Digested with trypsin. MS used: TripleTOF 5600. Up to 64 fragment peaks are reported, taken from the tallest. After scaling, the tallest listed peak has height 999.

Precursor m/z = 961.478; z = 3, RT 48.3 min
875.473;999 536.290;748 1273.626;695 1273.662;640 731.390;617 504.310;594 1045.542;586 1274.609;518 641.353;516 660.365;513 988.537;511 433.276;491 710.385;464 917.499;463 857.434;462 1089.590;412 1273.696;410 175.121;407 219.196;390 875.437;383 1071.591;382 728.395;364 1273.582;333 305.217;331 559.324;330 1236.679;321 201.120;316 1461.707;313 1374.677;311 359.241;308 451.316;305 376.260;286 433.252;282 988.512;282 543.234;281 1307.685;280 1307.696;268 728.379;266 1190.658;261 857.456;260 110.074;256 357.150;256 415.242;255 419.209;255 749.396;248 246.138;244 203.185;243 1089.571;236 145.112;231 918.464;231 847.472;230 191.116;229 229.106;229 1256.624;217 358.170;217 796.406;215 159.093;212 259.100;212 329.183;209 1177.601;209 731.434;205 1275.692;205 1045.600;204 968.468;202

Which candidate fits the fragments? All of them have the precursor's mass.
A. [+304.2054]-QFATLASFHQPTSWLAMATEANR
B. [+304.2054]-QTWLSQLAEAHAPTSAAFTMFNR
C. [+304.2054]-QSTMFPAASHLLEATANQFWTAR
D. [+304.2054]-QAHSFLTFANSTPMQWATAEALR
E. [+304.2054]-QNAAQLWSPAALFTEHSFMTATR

D

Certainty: 0.99
Peak annotations:
110.074 Imm-H
159.093 Imm-W
175.121 y1
359.241 y3
433.276 b1
504.310 b2
536.290 b7-H2O++
559.324 y5
660.365 y6
710.385 b4-H2O
728.395 b4
796.406 b12-H2O++
847.472 a5
857.456 b5-H2O
875.473 b5
917.499 y8
988.537 b6
1045.542 y9
1071.591 b7-H2O
1089.590 b7
1236.679 b8
1256.624 y11-NH3
1273.626 y11
1307.696 b9
1374.677 y12
1461.707 y13